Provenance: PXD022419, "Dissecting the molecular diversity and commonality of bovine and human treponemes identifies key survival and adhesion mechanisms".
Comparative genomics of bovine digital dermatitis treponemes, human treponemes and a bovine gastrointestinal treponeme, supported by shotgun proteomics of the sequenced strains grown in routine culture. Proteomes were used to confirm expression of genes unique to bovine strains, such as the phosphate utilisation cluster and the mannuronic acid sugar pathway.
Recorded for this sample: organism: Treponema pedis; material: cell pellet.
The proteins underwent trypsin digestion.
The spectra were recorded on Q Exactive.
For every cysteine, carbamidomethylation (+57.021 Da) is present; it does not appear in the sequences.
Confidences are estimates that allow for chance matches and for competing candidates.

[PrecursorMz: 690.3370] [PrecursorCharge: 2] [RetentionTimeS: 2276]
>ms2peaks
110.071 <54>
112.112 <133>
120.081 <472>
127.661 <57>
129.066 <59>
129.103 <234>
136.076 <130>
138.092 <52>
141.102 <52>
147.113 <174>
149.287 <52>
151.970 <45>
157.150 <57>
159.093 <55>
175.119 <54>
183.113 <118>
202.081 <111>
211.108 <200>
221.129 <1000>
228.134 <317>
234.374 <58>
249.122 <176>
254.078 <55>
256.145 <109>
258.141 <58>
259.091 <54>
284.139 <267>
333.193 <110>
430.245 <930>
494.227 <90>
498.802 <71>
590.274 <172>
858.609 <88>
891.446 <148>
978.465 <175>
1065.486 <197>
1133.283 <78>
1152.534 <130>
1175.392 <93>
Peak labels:
  129.103 y1-H2O
  147.113 y1
  159.093 immonium W
  202.081 internal NS
  211.108 b2-NH3
  228.134 b2
  256.145 internal PW-CO
  284.139 internal PW
  333.193 y2
  430.245 y3
  590.274 y4
  891.446 y7
  978.465 y8
  1152.534 y10
Best match: INSSSSLTCPWK
Estimated probability: 0.99
Calculated mass: 1378.6551 Da
Precursor mass error: +3.1 ppm
Bonds covered: 7 of 11
Precursor neutral mass: 1378.659 Da
Stretches of unproven order: I1-N2, S6-T8